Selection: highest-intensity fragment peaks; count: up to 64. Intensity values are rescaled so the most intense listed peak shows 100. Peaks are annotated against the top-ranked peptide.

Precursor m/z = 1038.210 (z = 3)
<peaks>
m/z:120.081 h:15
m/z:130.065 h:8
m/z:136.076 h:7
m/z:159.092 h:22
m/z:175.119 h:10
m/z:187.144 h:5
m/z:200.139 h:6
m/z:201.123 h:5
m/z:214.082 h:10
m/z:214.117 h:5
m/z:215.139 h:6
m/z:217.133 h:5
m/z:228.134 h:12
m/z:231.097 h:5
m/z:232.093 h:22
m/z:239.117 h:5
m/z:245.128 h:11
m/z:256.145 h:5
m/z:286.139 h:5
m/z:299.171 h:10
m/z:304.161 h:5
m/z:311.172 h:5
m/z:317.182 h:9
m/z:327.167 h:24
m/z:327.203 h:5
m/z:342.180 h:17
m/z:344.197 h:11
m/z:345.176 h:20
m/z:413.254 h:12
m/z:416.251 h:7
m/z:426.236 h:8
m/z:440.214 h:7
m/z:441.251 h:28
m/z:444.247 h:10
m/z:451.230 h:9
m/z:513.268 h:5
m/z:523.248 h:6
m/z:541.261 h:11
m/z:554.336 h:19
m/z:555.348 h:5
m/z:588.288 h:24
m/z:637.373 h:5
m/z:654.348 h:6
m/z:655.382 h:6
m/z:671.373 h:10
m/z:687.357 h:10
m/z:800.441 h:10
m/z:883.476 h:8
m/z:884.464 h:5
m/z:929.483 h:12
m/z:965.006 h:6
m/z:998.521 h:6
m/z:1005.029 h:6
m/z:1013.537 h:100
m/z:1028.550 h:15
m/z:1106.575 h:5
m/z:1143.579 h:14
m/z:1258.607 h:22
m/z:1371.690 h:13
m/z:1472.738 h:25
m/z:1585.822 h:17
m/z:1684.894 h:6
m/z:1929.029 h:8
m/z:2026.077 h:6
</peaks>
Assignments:
  175.119 y1 +R
  304.161 y2 +E
  451.230 y3 +F
  588.288 y4 +H
  687.357 y5 +V
  800.441 y6 +L
  929.483 y7 +E
  1028.550 y8 +V
  1143.579 y9 +D
  1258.607 y10 +D
  1371.690 y11 +L
  1472.738 y12 +T
  1585.822 y13 +I
  1684.894 y14 +V
  965.006 y16^2 +PF
  2026.077 y17 +P
  1013.537 y17^2
  1106.575 y18^2 +W
  232.093 b3 +SGS
  345.176 b4 +L
  444.247 b5 +V
  671.373 b7 +NL
  1005.029 y17-17^2
  214.082 b3-18
  327.167 b4-18
  426.236 b5-18
  541.261 b6-17
  654.348 b7-17
  317.182 a4
  416.251 a5
  187.144 LT-28 internal
  200.139 NL-28 internal
  201.123 SL internal
  214.117 VN internal
  215.139 LT internal
  217.133 PF-28 internal
  228.134 NL internal
  231.097 TE internal
  245.128 PF internal
  327.203 LVN internal
  342.180 PPF internal
  344.197 PFV internal
  441.251 PPFV internal
  554.336 PPFVI internal
  655.382 PPFVIT internal
  120.081 immonium F
  159.092 immonium W
Likeliest peptide: SGSLVNLTEWPPFVITLDDVELVHFER, secure, 99%
Modified residues: none
Elemental formula: C144H218N34O43
Bonds covered: 21 of 26
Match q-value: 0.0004
Neutral mass: 3111.608 Da
Order taken from the database: S1-S3, N6-L7, T8-E9, P12-F13

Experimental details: The sample was sourced from Drosophila melanogaster. For digestion, trypsin was used. The peptide ions were fragmented by HCD; the mass spectrometer was Q Exactive.